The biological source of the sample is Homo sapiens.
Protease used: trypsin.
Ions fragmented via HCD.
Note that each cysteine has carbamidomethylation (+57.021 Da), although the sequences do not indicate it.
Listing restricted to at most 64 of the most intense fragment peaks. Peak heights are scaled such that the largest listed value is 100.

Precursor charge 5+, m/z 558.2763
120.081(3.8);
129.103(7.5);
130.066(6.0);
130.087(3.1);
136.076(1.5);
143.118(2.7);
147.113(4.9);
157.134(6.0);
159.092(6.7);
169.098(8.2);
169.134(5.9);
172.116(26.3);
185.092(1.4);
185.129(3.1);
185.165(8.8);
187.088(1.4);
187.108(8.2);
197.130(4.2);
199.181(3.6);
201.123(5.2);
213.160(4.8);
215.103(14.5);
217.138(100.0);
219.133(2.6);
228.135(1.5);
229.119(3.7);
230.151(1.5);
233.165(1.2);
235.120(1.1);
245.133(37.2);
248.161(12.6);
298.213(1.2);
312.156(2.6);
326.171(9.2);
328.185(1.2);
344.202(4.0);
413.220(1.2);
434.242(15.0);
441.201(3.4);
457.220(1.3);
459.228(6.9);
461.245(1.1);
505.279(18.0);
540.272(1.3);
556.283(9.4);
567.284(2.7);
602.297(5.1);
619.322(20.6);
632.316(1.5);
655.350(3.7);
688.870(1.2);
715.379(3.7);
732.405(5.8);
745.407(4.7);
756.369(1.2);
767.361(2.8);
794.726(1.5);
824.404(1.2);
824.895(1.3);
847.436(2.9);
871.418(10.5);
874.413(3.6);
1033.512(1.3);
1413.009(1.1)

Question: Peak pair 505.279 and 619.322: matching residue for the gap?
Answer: gap=114.043; residue=asparagine (N); residue mass=114.043

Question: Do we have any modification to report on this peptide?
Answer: Yes, the following: oxidation on M12.

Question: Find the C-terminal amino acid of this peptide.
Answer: Lysine, symbol K.

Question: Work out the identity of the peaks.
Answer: 147.113: y1 | 248.161: y2 | 434.242: y3 | 505.279: y4 | 619.322: y5 | 732.405: y6 | 847.436: y7 | 1033.512: y8 | 245.133: b2 | 344.202: b3 | 459.228: b4 | 556.283: b5 | 655.350: b6 | 129.103: y1-H2O | 130.087: y1-NH3 | 230.151: y2-H2O | 602.297: y5-NH3 | 715.379: y6-NH3 | 217.138: a2 | 169.134: PV-CO internal | 185.165: IV-CO internal | 187.108: VD-CO internal | 197.130: PV internal | 201.123: VE-CO internal | 213.160: IV internal | 215.103: VD internal | 228.135: LN internal | 229.119: VE internal | 235.120: PH internal | 312.156: VDP internal | 326.171: PVE internal | 328.185: IVD internal | 441.201: DPVE internal | 120.081: immonium F | 159.092: immonium W

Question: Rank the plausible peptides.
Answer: MIVDPVEPHGEM(ox)KFQWDLNAWTK
Est. probability: 90%

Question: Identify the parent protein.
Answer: Transcription intermediary factor 1-beta (TRIM28, Q13263), residues 378 to 400.

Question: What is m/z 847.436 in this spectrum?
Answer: m/z 847.436 represents y7, namely the last 7 residues (DLNAWTK), charge 1+.

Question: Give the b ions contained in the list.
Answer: b2, b3, b4, b5 and b6.